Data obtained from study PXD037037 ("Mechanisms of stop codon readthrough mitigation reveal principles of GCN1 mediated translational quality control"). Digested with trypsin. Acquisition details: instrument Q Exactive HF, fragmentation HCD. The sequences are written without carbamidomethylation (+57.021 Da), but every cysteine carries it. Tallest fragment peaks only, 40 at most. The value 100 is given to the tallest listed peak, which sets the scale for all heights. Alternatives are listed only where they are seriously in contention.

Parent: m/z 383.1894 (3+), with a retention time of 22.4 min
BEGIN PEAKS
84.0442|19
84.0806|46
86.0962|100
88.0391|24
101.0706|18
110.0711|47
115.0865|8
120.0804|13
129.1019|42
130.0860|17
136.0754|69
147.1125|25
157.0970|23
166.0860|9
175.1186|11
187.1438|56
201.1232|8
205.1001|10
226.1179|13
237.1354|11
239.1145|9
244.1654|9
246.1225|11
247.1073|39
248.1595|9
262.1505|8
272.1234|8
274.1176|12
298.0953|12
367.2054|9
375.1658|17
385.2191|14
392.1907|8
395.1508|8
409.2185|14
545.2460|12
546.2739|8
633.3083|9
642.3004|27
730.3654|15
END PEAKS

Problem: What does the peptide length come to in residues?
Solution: Peptide length = 9 residues.

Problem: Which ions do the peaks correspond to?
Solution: 147.1125 is y1; 248.1595 is y2; 385.2191 is y3; 545.2460 is y4; 642.3004 is y5; 129.1019 is y1-H2O; 130.0860 is y1-NH3; 367.2054 is y3-H2O; 274.1176 is b2-H2O; 375.1658 is b3-H2O; 101.0706 is a1; 239.1145 is int(HT); 298.0953 is int(CH); 395.1508 is int(PCH); 84.0442 is Q-NH3 immonium; 84.0806 is K-NH3 immonium; 86.0962 is L/I immonium; 110.0711 is H immonium; 136.0754 is Y immonium

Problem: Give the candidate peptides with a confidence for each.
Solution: QYTIPCHTK, firm

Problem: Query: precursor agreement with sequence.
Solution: The theoretical m/z is 383.1903, which gives an error of -2.4 ppm.

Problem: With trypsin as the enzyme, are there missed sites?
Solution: No missed cleavages.